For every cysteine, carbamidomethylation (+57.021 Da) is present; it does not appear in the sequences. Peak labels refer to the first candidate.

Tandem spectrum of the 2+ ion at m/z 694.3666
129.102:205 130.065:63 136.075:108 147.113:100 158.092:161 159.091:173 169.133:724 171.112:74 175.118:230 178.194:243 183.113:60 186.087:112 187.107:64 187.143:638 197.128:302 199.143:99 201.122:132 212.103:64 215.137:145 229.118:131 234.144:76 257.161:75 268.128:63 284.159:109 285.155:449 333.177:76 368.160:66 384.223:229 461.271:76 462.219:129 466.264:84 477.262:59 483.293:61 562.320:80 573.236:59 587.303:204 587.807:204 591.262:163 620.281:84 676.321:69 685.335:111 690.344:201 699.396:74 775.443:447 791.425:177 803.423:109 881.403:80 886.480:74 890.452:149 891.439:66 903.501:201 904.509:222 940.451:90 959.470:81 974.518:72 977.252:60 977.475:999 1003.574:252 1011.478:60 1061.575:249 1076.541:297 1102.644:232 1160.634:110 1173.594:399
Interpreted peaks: y1 +K 147.113, y3 +GE 333.177, y4 +E 462.219, y5 +E 591.262, y6 +V 690.344, y7 +L 803.423, y8 +S 890.452, y9 +S 977.475, y10 +V 1076.541, y11 +P 1173.594, y11^2 587.303, b2 +TL 215.137, y1-18 129.102, y9-18 959.470, b2-18 197.128, a2 187.143, int(PVS) 284.159, y11^2 13C 587.807
Candidates, best first: {"TLPVSSLVEEGEK": "confident"}
Molecular formula: C60H102N14O23 | Calculated monoisotopic mass: 1386.7242 Da | Intensity explained: 41% | Cleavages seen: 10 of 12 | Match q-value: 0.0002 | Source protein: DmX-like protein 1 (DMXL1, Q9Y485) | Species: Homo sapiens
Likely co-fragmented peptide: EVVSAQPATFLAR (2+, m/z 694.88): y1 175.118, b2 229.118, y7 775.443, y8 903.501, y10 1061.575, y11 1160.634

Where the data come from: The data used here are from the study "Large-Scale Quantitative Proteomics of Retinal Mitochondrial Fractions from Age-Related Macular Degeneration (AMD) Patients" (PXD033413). The origin of the sample is Homo sapiens. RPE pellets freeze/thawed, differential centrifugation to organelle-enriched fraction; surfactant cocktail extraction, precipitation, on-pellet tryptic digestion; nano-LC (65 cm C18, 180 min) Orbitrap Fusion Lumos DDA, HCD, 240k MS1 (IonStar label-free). Sample conditions: material: retinal pigment epithelium, organelle-enriched fraction; clinical group: no AMD (Minnesota Grading System stage 1). enzyme=trypsin. Instrument used: Orbitrap Fusion Lumos.